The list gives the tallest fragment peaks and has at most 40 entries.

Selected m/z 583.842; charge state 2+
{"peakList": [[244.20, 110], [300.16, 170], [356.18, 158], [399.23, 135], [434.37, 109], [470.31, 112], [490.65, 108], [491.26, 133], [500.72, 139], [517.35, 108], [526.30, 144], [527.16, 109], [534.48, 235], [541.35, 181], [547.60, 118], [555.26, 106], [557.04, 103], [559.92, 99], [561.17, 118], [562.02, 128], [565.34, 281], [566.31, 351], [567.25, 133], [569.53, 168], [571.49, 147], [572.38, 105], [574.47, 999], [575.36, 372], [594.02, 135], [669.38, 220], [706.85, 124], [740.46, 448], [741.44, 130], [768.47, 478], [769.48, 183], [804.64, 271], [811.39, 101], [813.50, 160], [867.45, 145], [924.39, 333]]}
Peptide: DALVVKPEAPK [confident]
Modifications: none; Monoisotopic mass: 1165.6707 Da; Bonds covered: 6 of 10; Measured neutral mass: 1165.669 Da; Stretches of unproven order: A2-L3, P7-A9, P10-K11
Peak annotations:
* 244.20 = y2
* 300.16 = b3
* 399.23 = b4
* 434.37 = y8^2
* 470.31 = a5
* 526.30 = y10^2
* 541.35 = y5
* 574.47 = parent-18^2
* 669.38 = y6
* 768.47 = y7
* 769.48 = y7 13C
* 867.45 = y8

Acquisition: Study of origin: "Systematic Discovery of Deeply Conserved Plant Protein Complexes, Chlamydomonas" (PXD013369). Sample species: Chlamydomonas reinhardtii. Sample conditions: run type: fraction series; material: whole cells; fraction: 50. Protein digestion was performed with trypsin. The fragmentation method was CID. MS2 resolution: low (0.5 m/z tolerance).